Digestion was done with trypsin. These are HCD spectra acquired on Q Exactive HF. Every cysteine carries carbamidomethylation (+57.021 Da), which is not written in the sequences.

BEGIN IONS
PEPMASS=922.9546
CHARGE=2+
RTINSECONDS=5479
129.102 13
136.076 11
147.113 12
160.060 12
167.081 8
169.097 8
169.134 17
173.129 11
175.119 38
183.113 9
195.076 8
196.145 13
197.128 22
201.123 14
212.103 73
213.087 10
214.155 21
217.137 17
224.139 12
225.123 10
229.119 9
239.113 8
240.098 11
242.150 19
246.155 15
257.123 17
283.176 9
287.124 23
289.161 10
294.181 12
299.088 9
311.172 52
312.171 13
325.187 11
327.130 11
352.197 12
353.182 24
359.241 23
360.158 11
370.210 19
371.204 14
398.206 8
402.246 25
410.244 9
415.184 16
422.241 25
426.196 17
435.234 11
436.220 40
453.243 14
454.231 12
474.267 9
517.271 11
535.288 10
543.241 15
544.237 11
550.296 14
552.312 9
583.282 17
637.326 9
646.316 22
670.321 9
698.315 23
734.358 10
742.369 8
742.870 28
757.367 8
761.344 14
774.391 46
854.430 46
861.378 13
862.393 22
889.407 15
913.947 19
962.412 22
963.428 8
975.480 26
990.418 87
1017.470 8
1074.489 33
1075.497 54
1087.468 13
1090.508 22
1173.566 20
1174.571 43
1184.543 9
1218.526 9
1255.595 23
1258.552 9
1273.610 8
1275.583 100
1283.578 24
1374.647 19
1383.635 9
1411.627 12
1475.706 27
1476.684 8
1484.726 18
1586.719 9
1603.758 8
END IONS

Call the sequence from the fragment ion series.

The precursor, m/z 922.9546 with charge state 2+, has neutral mass 1843.895 Da.

y ions, from the C-terminus, starting at water plus a proton (19.018):
y1 175.119: +156.101 = R
y2 289.161: +114.042 = N
y3 402.246: +113.085 = L/I
y4 517.271: +115.025 = D
y5 646.316: +129.045 = E
y6 761.344: +115.028 = D
y7 862.393: +101.049 = T
y8 975.480: +113.087 = L/I
y9 1090.508: +115.028 = D
y11 1275.583: +185.075 = a gap that could be A + N, or G + Q
y12 1374.647: +99.064 = V
y13 1475.706: +101.059 = T
y14 1603.758: +128.052 = Q
From the last y ion to the whole peptide (MH+): 241.14 = a gap that could be L/I + Q

From the N-terminus, the b series, with one proton (1.007) as its origin:
b2 242.150: +241.143 = a gap that could be L/I + Q
b3 370.210: +128.060 = Q

These singly charged ions give only part of the sequence: {241.143}QTV{185.075}DLTDEDLNR. Read L as L or I.

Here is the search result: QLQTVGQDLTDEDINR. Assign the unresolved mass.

241.143 Da is QL, whose residues add up to 241.143.
185.075 Da is GQ, whose residues add up to 185.080.
Total: 1843.891 Da calculated, 1843.895 Da from the precursor.

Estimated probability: 99%
Peaks accounted for: 175.119 y1 | 214.155 a2 | 224.139 b2-H2O | 225.123 b2-NH3 | 242.150 b2 | 289.161 y2 | 352.197 b3-H2O | 353.182 b3-NH3 | 370.210 b3 | 402.246 y3 | 453.243 b4-H2O | 454.231 b4-NH3 | 517.271 y4 | 552.312 b5-H2O | 646.316 y5 | 761.344 y6 | 862.393 y7 | 913.947 p-H2O^2 | 975.480 y8 | 1090.508 y9 | 1258.552 y11-NH3 | 1275.583 y11 | 1374.647 y12 | 1475.706 y13 | 1586.719 y14-NH3 | 1603.758 y14